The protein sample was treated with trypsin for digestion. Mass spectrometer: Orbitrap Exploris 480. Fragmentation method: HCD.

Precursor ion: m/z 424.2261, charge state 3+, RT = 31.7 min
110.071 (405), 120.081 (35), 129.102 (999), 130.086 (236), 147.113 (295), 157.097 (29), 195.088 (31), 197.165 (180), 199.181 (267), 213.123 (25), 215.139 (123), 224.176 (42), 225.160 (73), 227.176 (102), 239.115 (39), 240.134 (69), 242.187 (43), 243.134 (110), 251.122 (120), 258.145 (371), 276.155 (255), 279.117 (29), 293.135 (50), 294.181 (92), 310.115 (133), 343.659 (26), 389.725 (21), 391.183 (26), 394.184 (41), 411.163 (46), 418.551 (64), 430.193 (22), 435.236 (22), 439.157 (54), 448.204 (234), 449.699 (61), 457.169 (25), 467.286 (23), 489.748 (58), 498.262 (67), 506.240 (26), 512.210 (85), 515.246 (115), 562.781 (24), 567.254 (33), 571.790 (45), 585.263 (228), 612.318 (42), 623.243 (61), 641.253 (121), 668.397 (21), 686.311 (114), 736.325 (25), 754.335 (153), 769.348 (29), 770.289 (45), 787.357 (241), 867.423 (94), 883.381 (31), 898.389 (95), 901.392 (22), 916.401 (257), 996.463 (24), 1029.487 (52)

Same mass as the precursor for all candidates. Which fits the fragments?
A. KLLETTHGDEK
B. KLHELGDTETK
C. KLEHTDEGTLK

The answer is A. Matched b and y ions by option: 17 for A, 6 for B and 7 for C.

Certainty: 99%
Matched peaks: imm. H (110.071); y1-H2O (129.102); y1-NH3 (130.086); y1 (147.113); internal-HG (195.088); internal-LL-CO (199.181); internal-LE-CO (215.139); b2-H2O (224.176); b2-NH3 (225.160); internal-LL (227.176); internal-TH (239.115); b2 (242.187); internal-LE (243.134); y2-H2O (258.145); y2 (276.155); y5++ (293.135); internal-HGD (310.115); y6++ (343.659); y3 (391.183); y7++ (394.184); internal-THGD (411.163); precursor-NH3+++ (418.551); y4-H2O (430.193); internal-HGDE (439.157); y4 (448.204); y8-H2O++ (449.699); b4-NH3 (467.286); b9-NH3++ (489.748); b9++ (498.262); y9-H2O++ (506.240); y9++ (515.246); b10++ (562.781); y5-H2O (567.254); y10++ (571.790); y5 (585.263); b6-H2O (668.397); y6 (686.311); y7-H2O (769.348); y7 (787.357); y8-H2O (898.389); y8 (916.401); y9 (1029.487)